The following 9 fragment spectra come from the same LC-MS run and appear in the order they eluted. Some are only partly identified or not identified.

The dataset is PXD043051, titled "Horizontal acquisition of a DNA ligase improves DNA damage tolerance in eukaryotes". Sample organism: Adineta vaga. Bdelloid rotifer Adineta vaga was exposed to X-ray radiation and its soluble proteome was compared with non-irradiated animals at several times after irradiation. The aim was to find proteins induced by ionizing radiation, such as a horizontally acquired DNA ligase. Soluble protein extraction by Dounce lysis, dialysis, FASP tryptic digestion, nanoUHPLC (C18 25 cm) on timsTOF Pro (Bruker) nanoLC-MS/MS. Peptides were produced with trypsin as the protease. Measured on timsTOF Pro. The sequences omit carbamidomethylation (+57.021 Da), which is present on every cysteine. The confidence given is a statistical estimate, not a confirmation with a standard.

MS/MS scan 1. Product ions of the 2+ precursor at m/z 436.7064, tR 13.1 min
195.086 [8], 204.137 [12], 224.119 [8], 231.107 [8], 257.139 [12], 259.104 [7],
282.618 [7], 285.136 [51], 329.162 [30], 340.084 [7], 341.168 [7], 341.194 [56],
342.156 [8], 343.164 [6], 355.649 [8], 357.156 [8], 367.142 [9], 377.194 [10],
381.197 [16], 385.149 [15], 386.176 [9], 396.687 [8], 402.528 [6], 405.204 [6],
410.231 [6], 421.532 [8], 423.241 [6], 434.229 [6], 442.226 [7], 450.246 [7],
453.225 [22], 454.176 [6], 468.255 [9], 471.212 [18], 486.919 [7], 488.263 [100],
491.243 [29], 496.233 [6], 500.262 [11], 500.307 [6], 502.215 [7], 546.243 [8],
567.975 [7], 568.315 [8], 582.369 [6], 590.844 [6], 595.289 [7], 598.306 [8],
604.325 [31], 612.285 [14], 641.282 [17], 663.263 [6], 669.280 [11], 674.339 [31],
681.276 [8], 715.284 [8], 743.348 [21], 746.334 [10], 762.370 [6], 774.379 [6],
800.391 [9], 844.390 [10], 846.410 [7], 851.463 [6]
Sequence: E(-18.01)SWFHGK
Assignment confidence: 0.70
Other possibilities: ES(-18.01)WFHGK (prob. 0.20)
The doubt is over which residue is modified.
Assignments (best match):
204.137	y2
341.194	y3
488.263	y4
674.339	y5
381.197	y6++
385.149	b3
669.280	b5
329.162	y5-NH3++
743.348	y6-H2O
367.142	b3-H2O
357.156	a3
641.282	a5
342.156	internal FHG
471.212	internal WFH

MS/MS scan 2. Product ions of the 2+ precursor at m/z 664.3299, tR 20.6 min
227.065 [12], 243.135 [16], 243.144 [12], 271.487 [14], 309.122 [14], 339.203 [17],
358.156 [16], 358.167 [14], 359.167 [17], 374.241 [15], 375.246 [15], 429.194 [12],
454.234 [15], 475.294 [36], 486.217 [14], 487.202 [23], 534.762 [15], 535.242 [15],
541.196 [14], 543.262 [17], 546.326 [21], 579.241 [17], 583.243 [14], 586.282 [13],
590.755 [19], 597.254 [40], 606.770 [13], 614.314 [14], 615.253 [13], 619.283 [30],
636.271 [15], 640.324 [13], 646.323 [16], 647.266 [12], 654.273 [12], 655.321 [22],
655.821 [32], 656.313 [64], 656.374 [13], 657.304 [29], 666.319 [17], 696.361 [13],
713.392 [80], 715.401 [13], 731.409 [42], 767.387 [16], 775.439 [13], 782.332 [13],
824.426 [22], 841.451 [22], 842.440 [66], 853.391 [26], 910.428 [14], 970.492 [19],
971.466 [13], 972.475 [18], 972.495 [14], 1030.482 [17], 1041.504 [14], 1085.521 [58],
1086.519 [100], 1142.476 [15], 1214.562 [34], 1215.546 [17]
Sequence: none found

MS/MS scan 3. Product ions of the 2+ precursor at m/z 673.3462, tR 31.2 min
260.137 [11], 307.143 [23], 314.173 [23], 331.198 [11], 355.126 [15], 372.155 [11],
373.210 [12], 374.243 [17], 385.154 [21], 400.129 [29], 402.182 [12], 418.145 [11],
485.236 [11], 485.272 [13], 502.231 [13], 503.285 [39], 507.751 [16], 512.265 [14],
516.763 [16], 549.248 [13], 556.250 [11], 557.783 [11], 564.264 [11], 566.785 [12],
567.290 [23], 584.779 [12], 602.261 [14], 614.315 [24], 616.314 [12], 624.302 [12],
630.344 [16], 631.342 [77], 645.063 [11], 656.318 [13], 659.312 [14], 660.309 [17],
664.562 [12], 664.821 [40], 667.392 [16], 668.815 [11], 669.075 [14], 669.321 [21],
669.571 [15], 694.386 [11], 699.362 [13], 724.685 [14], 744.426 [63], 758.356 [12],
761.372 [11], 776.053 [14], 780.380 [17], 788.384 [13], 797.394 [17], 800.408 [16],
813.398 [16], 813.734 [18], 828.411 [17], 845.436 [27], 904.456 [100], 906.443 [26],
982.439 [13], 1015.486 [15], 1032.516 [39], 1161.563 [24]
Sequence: LAEQCIQE(+14.02)NVK
Assignment confidence: 0.55
Other possibilities: LAEQCIQENVK(+14.02) (prob. 0.15); another sequence or form (prob. 0.30)
The doubt is over which residue is modified.
Assignments (best match):
503.285	y4
631.342	y5
744.426	y6
904.456	y7
1032.516	y8
516.763	y8++
1161.563	y9
314.173	b3
602.261	b5
485.272	y4-H2O
614.315	y5-NH3
1015.486	y8-NH3
507.751	y8-H2O++
402.182	internal QCI
485.236	internal QE(+14.02)NV

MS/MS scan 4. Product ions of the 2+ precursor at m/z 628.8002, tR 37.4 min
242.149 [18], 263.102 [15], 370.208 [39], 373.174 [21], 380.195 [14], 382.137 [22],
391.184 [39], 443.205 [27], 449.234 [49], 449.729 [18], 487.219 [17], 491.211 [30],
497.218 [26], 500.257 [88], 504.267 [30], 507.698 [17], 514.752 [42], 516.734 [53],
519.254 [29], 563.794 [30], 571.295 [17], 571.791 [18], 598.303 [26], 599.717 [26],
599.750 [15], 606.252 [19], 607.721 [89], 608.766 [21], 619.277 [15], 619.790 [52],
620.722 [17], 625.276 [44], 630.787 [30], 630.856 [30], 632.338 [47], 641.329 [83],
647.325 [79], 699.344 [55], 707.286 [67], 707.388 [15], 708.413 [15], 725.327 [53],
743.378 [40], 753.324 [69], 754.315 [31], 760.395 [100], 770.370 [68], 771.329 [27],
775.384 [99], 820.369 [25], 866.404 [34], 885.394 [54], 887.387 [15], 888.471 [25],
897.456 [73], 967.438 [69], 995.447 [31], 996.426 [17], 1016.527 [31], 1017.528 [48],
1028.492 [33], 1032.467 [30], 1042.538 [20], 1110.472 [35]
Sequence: (-18.01)-ELFDEHIEDK
Assignment confidence: 0.35
Other possibilities: another sequence or form (prob. 0.65)
Assignments:
391.184	y3
504.267	y4
641.329	y5
770.370	y6
885.394	y7
443.205	y7++
1032.467	y8
516.734	y8++
487.219	b4
753.324	b6
866.404	b7
995.447	b8
1110.472	b9
373.174	y3-H2O
725.327	a6
619.790	prec-H2O++
380.195	internal EHI
382.137	internal DEH

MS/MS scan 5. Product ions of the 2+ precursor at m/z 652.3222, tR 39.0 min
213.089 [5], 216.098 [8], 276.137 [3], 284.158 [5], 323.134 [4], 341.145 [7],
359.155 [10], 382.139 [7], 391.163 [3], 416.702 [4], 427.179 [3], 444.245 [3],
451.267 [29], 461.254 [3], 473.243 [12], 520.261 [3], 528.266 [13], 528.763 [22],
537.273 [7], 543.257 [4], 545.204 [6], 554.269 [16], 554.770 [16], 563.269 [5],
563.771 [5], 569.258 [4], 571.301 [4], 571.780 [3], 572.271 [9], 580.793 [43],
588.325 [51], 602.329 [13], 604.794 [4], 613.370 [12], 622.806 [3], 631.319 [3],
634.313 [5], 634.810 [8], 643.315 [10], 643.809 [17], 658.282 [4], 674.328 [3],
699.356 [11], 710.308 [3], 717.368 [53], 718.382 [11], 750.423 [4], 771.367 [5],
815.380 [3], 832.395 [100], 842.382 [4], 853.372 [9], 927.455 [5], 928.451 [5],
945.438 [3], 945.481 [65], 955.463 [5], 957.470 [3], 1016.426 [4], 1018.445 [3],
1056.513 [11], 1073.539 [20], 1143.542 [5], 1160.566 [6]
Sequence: T(+27.99)TQLDEHYIR
Assignment confidence: 0.35
Other possibilities: TT(+27.99)QLDEHYIR (prob. 0.35); (+27.99)-TTQLDEHYIR (prob. 0.20)
The doubt is over which residue is modified.
Assignments (best match):
451.267	y3
588.325	y4
717.368	y5
832.395	y6
416.702	y6++
945.481	y7
473.243	y7++
1073.539	y8
537.273	y8++
359.155	b3
853.372	b7
1016.426	b8
571.301	y4-NH3
699.356	y5-H2O
928.451	y7-NH3
1056.513	y8-NH3
528.266	y8-H2O++
528.763	y8-NH3++
213.089	b2-H2O
341.145	b3-H2O
569.258	b5-H2O
643.315	prec-H2O++
643.809	prec-NH3++
382.139	internal DEH
543.257	internal EHYI

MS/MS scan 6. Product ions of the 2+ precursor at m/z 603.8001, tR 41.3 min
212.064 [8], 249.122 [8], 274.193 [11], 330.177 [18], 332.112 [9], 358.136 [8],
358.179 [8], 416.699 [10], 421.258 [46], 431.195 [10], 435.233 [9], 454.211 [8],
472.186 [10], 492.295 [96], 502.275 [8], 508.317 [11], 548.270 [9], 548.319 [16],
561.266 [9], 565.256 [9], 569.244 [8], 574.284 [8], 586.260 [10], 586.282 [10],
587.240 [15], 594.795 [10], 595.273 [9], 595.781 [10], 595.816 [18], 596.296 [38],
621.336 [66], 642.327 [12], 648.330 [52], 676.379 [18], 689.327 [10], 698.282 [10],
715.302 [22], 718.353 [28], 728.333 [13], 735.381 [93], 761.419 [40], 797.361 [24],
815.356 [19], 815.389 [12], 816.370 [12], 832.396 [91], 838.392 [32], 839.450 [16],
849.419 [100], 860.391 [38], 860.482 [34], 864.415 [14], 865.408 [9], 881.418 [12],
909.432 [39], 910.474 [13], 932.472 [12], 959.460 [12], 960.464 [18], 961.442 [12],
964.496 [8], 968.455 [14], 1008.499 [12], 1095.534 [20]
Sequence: (-18.01)-EFVNNEAFVR
Assignment confidence: 0.65
Other possibilities: another sequence or form (prob. 0.35)
Assignments:
421.258	y3
492.295	y4
621.336	y5
735.381	y6
849.419	y7
358.179	b3
586.260	b5
715.302	b6
718.353	y6-NH3
832.396	y7-NH3
416.699	y7-NH3++
454.211	b4-H2O
569.244	b5-NH3
698.282	b6-NH3
330.177	a3
594.795	prec-H2O++
358.136	internal NNE

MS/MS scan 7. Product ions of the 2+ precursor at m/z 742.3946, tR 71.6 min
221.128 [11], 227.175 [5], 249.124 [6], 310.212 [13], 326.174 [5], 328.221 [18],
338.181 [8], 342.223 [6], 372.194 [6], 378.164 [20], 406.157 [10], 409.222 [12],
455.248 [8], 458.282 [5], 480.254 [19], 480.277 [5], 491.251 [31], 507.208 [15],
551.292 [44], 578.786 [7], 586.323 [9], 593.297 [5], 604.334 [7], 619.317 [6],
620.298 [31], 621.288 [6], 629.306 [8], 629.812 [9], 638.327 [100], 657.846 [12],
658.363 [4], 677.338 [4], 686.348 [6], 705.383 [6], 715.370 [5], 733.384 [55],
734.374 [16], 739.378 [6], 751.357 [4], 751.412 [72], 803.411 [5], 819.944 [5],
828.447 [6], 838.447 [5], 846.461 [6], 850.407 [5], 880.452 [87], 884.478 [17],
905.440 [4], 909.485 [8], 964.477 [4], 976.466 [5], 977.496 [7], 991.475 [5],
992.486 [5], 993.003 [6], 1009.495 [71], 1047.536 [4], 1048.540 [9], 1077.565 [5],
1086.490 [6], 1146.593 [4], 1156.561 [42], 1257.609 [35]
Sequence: ILTFEEISAAAYR
Assignment confidence: 0.99
Assignments:
338.181	y2
409.222	y3
480.254	y4
551.292	y5
638.327	y6
751.412	y7
880.452	y8
1009.495	y9
1156.561	y10
578.786	y10++
1257.609	y11
629.306	y11++
227.175	b2
328.221	b3
604.334	b5
733.384	b6
846.461	b7
1146.593	b11
621.288	y6-NH3
734.374	y7-NH3
991.475	y9-H2O
620.298	y11-H2O++
677.338	y12-NH3++
310.212	b3-H2O
586.323	b5-H2O
715.370	b6-H2O
828.447	b7-H2O
705.383	a6
221.128	internal TF-CO
249.124	internal TF
378.164	internal TFE
406.157	internal FEE
491.251	internal LTFE
507.208	internal TFEE
629.812	y11++ 13C
992.486	y9-H2O 13C

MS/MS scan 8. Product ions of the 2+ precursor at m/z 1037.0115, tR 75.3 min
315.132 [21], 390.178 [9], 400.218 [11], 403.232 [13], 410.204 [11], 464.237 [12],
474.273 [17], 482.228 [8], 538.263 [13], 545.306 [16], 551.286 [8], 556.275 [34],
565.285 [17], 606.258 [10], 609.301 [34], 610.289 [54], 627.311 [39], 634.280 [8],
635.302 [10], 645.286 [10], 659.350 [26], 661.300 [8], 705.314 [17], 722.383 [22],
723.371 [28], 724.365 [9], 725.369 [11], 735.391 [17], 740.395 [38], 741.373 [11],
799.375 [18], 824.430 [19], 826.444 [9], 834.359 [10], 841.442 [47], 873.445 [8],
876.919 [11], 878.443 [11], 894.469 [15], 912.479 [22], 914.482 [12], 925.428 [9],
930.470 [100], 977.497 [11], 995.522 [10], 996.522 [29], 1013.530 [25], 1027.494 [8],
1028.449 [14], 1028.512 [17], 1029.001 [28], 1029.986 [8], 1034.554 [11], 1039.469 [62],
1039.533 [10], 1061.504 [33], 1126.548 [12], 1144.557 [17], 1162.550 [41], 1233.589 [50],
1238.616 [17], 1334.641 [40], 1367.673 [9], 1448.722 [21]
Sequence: no reliable match

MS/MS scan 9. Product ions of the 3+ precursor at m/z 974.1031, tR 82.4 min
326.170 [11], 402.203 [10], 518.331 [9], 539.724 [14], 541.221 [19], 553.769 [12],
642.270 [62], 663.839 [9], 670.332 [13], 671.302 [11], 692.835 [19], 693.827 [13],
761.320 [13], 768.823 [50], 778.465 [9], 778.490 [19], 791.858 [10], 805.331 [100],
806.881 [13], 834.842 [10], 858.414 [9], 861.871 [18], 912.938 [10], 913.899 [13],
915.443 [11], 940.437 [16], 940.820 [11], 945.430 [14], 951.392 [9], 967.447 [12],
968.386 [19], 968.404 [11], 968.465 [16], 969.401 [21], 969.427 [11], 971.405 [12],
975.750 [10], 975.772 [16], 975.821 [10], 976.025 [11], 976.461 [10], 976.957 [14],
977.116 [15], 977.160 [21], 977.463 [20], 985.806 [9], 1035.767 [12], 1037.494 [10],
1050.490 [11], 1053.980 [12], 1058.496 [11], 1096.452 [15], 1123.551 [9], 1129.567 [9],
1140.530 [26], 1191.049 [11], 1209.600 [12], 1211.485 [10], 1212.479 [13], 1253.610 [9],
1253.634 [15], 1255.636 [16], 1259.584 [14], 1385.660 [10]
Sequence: KIIYFIDDMNMPEVDQYYTCQPH
Assignment confidence: 0.90
Assignments:
541.221	y4
642.270	y5
805.331	y6
968.386	y7
1096.452	y8
1211.485	y9
768.823	y12++
518.331	b4
778.490	b6
1253.634	b10
692.835	b11++
912.938	b15++
976.957	b16++
1058.496	b17++
539.724	y8-H2O++
968.465	b16-NH3++
326.170	internal PEV
977.463	b16++ 13C
1212.479	y9 13C